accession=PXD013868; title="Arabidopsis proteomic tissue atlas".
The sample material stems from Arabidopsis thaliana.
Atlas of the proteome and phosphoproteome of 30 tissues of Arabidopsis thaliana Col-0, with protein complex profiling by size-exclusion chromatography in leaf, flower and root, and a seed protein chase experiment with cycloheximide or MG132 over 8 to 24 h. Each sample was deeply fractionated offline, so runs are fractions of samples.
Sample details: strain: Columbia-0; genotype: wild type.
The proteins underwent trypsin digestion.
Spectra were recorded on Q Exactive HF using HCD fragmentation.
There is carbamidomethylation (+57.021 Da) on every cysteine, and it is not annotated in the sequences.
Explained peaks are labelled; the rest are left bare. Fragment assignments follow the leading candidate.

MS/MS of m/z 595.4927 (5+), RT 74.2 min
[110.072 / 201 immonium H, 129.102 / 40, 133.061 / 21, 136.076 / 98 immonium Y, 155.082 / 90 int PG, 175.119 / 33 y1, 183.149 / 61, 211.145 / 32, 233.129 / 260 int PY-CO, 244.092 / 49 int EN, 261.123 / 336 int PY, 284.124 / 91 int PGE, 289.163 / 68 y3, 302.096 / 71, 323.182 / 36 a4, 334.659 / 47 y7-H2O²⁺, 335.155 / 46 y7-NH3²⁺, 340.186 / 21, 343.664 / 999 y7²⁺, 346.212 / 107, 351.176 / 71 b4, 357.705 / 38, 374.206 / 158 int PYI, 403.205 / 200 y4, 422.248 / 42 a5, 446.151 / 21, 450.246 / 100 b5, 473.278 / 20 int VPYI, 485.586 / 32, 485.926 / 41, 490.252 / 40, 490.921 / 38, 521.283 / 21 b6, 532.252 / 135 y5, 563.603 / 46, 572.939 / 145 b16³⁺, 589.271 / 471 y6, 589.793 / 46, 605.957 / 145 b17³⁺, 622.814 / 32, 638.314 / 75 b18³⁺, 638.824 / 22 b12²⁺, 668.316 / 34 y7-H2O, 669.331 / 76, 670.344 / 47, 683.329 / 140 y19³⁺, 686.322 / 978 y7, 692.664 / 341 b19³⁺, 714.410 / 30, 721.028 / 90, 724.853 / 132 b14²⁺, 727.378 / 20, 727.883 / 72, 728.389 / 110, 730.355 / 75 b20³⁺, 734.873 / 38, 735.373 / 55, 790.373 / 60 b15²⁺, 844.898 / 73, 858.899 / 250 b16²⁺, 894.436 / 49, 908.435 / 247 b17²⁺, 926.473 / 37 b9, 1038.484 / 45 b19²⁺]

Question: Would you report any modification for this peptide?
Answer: No, none to report.

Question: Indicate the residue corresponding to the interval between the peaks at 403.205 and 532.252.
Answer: Spacing 129.047 -> glutamate (E), residue mass 129.043.

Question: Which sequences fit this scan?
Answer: AAAHVAIYEHNVGDMHVPYIVPGENGGR (confidence 0.99)

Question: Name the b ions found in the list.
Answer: b4, b5, b6, b9, b12, b14, b15, b16, b17, b18, b19 and b20.